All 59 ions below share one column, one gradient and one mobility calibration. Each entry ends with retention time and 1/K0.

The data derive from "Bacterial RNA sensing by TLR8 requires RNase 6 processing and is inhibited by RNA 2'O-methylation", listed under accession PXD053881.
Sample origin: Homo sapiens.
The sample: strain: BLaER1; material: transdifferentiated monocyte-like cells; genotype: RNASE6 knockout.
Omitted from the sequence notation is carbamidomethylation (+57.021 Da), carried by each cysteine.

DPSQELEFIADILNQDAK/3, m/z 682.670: 95.2 min, 1/K0 0.943
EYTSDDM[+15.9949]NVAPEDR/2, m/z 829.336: 17.2 min, 1/K0 1.010
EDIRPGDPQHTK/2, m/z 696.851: 6.7 min, 1/K0 0.961
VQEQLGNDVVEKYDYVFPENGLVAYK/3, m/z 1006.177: 79.0 min, 1/K0 1.011
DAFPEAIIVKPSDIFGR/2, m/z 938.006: 84.6 min, 1/K0 1.149
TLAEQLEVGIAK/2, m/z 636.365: 59.7 min, 1/K0 0.944
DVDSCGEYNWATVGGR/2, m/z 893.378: 55.2 min, 1/K0 1.049
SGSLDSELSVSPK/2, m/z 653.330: 37.7 min, 1/K0 0.939
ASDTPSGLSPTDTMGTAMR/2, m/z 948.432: 49.0 min, 1/K0 1.119
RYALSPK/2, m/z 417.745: 7.8 min, 1/K0 0.801
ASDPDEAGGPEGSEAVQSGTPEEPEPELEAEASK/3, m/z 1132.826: 52.2 min, 1/K0 1.078
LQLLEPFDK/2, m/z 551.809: 69.2 min, 1/K0 0.870
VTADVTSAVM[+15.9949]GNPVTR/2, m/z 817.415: 41.4 min, 1/K0 1.025
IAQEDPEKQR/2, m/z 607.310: 6.3 min, 1/K0 0.925
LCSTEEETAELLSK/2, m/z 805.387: 51.8 min, 1/K0 1.036
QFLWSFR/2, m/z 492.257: 72.7 min, 1/K0 0.813
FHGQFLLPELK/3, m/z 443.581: 65.3 min, 1/K0 0.766
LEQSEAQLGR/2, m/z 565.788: 13.2 min, 1/K0 0.874
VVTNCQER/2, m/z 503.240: 3.1 min, 1/K0 0.803
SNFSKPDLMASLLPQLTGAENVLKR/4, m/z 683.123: 85.4 min, 1/K0 0.929
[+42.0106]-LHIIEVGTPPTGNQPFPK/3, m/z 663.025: 73.5 min, 1/K0 0.823
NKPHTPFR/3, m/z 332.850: 5.5 min, 1/K0 0.695
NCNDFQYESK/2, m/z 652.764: 15.2 min, 1/K0 0.928
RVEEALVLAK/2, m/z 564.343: 25.6 min, 1/K0 0.947
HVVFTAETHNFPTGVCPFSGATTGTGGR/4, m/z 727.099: 62.0 min, 1/K0 0.990
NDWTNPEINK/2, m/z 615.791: 31.2 min, 1/K0 0.901
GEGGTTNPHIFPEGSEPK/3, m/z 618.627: 29.6 min, 1/K0 0.909
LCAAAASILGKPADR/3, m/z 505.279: 39.5 min, 1/K0 0.872
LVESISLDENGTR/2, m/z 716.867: 43.5 min, 1/K0 0.951
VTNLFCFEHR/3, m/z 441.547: 49.0 min, 1/K0 0.738
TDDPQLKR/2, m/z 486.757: 6.3 min, 1/K0 0.820
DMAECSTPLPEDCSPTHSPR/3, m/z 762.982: 34.0 min, 1/K0 0.890
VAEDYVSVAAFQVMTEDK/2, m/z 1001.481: 80.9 min, 1/K0 1.157
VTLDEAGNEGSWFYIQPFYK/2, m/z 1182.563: 87.1 min, 1/K0 1.226
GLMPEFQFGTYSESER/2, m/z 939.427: 76.6 min, 1/K0 1.104
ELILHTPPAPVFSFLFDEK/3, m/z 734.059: 90.4 min, 1/K0 0.888
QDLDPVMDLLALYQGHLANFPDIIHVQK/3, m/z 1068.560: 94.9 min, 1/K0 1.086
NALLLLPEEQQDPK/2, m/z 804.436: 65.0 min, 1/K0 1.057
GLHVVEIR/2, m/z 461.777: 23.5 min, 1/K0 0.848
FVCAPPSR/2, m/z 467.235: 15.9 min, 1/K0 0.787
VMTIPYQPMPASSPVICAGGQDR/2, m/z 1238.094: 72.5 min, 1/K0 1.250
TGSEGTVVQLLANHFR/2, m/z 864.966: 64.6 min, 1/K0 1.093
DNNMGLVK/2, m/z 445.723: 19.0 min, 1/K0 0.788
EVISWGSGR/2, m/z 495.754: 33.1 min, 1/K0 0.802
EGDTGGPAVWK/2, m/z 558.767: 24.5 min, 1/K0 0.853
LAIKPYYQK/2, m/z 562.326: 23.8 min, 1/K0 0.947
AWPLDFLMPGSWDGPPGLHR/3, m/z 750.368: 91.8 min, 1/K0 0.871
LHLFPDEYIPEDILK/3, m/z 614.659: 83.8 min, 1/K0 0.866
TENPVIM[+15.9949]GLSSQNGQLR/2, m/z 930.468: 52.9 min, 1/K0 1.097
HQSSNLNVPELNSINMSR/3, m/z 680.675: 56.8 min, 1/K0 0.897
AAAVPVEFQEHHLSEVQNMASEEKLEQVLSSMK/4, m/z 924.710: 80.5 min, 1/K0 0.990
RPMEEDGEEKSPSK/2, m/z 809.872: 4.2 min, 1/K0 1.003
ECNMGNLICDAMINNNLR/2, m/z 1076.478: 80.1 min, 1/K0 1.198
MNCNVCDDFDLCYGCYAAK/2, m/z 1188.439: 69.3 min, 1/K0 1.245
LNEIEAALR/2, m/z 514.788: 42.9 min, 1/K0 0.825
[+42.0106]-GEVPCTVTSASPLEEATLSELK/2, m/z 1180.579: 80.9 min, 1/K0 1.319
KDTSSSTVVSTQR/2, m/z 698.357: 6.6 min, 1/K0 0.958
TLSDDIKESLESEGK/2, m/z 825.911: 56.0 min, 1/K0 1.054
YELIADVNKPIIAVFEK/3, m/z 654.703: 82.1 min, 1/K0 0.860